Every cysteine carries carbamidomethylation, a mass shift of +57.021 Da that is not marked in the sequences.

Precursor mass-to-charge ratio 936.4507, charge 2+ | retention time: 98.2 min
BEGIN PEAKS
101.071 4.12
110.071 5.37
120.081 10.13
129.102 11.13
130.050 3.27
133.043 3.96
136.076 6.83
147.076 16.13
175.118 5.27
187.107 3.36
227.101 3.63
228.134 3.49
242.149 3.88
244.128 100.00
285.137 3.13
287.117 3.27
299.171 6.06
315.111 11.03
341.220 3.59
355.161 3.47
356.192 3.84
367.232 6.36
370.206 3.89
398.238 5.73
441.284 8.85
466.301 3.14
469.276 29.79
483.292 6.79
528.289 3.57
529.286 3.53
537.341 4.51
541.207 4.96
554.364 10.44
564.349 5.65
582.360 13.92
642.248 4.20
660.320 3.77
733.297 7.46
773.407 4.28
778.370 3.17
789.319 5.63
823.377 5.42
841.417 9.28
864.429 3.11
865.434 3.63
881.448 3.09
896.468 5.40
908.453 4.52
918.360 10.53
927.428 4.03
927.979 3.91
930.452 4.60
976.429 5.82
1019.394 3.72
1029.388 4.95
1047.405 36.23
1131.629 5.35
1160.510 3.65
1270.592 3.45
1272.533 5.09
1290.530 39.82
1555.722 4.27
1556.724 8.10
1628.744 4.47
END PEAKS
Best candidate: GALGVAIPGCPETFEEPQ
Confidence: 90%
Calculated mass: 1870.8771 Da; Explained intensity: 59%; Observed mass: 1870.887 Da; Specificity: one end was not made by the enzyme
Assigned peaks: 244.128 is y_2; 1290.530 is y_11; 469.276 is b_6; 147.076 is y_1; 582.360 is b_7; 315.111 is internal-PGC; 554.364 is a_7; 120.081 is imm. F; 441.284 is a_6; 733.297 is y_6-NH3; 299.171 is b_4; 976.429 is y_8; 398.238 is b_5; 564.349 is b_7-H2O; 896.468 is b_10; 541.207 is internal-PGCPE; 1628.744 is b_16; 1555.722 is y_14-H2O; 101.071 is a_2; 133.043 is imm. C(cam); 242.149 is b_3; 227.101 is y_2-NH3; 341.220 is internal-ALGV; 228.134 is internal-GVA; 355.161 is y_3-H2O; 130.050 is y_1-NH3

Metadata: Experimental condition: material: tempeh; extract: SDS lysate, S-Trap tryptic peptides. Protein digestion was performed with trypsin. Note that the data were acquired on Orbitrap Exploris 480 with HCD fragmentation.